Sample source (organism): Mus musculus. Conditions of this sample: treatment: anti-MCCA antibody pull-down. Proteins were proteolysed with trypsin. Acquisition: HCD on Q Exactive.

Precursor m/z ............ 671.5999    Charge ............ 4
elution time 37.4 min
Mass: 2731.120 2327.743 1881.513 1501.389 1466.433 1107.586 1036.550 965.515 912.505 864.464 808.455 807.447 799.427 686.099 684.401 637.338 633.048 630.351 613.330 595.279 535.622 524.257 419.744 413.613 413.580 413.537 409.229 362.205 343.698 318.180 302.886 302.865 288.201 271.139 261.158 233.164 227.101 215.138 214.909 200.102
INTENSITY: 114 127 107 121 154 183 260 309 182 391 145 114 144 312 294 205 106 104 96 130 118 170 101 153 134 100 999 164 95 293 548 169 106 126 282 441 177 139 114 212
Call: FITPESTVM(+15.99)LLEAQAATGGIIDPHR 90%
Modifications: oxidation on M9; Chemical formula: C118H191N31O38S; Calculated mass: 2682.3687 Da; Precursor error: +0.7 ppm; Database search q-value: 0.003; From protein: Desmoplakin (Dsp, E9Q557); Taxon: Mus musculus; Precursor neutral mass: 2682.370 Da; Order not shown by the fragments: F1-I2, P4-Q14, G19-I20, P23-R25
Peak annotations: 200.102 (int AQ), 215.138 (int IT), 227.101 (int PE), 233.164 (a2), 261.158 (b2), 271.139 (int AQA), 362.205 (b3), 409.229 (y3), 524.257 (y4), 637.338 (y5), 807.447 (y7), 864.464 (y8), 965.515 (y9), 1036.550 (y10), 1107.586 (y11)